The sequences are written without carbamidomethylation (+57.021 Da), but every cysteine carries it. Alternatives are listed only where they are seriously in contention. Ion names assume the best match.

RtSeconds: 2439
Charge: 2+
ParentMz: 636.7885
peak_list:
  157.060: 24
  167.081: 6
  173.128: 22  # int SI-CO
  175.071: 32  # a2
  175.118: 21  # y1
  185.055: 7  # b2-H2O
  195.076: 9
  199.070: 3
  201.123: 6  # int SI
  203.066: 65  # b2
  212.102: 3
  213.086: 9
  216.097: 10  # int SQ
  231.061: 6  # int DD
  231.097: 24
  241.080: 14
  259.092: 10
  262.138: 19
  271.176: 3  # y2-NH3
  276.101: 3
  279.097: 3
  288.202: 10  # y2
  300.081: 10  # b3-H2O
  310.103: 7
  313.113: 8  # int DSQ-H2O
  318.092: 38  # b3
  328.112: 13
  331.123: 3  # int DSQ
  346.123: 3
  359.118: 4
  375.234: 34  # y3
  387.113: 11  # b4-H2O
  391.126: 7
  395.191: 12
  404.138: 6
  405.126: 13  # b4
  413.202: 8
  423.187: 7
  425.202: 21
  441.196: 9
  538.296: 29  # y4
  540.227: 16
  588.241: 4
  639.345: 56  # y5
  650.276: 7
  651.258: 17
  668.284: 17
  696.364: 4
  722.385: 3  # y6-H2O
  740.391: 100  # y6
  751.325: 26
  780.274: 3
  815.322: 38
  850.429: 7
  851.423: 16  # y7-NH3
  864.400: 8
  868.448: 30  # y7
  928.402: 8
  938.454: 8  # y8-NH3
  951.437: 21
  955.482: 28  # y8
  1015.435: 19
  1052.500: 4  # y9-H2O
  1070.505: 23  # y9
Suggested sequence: SDDSQTTYSIR (prob. 99%)
PTMs: none
Molecular formula: C51H81N15O23
Calculated monoisotopic mass: 1271.5630 Da
Precursor error: -0.4 ppm
Bond coverage: 9 of 10
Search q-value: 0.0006
Stretches of unproven order: S1-D2

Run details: Protease used: trypsin. Which instrument? Q Exactive.